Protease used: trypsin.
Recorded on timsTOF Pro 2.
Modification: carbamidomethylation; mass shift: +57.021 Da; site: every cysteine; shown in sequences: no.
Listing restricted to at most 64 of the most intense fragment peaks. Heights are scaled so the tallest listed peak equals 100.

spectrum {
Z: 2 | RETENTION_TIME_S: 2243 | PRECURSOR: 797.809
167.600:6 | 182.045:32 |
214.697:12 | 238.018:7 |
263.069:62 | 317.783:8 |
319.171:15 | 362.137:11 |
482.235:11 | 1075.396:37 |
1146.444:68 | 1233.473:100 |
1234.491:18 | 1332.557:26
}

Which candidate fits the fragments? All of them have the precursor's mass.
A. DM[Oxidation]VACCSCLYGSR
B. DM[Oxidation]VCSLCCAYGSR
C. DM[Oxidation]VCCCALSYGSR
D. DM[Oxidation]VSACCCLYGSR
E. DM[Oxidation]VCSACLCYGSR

D.

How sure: very high, 99%
Matched peaks: 263.069 = b2, 319.171 = y3, 362.137 = b3, 482.235 = y4, 1075.396 = y8, 1146.444 = y9, 1233.473 = y10, 1332.557 = y11